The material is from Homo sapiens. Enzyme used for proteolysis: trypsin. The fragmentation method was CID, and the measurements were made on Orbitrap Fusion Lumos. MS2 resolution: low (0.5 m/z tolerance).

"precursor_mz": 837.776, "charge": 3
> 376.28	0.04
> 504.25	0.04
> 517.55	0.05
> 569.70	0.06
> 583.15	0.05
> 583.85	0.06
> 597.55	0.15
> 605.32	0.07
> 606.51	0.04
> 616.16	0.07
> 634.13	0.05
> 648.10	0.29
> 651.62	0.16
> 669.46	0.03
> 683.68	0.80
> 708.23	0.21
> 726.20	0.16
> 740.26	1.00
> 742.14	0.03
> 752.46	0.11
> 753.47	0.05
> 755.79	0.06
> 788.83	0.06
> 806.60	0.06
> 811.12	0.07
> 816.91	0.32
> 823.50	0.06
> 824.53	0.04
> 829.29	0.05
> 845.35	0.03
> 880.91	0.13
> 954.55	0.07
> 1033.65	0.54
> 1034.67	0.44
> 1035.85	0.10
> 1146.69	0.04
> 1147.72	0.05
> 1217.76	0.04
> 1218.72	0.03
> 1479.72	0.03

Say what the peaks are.
y1+ at 376.28; y2+ at 504.25; y3+ at 605.32; y4+ at 752.46; y5+ at 823.50; y7+ at 1033.65; y7++ at 517.55; y8+ at 1146.69; y9+ at 1217.76; b9++ at 648.10; b10++ at 683.68; b11++ at 740.26; b14++ at 880.91; y5-NH3+ at 806.60; b4-NH3+ at 708.23; y3+ isotope at 606.51; y4+ isotope at 753.47; y5+ isotope at 824.53; y7+ isotope at 1034.67; y9+ isotope at 1218.72

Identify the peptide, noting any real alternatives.
[TMT6plex]-TFSC[Carbamidomethyl]M[Oxidation]VGHEALPLAFTQK[TMT6plex] [probable, 95%]

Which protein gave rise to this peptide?
Immunoglobulin alpha-2 heavy chain (P0DOX2), residues 412 to 429; the same sequence is also encoded elsewhere (other genes: 2).

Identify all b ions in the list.
b9, b10, b11 and b14.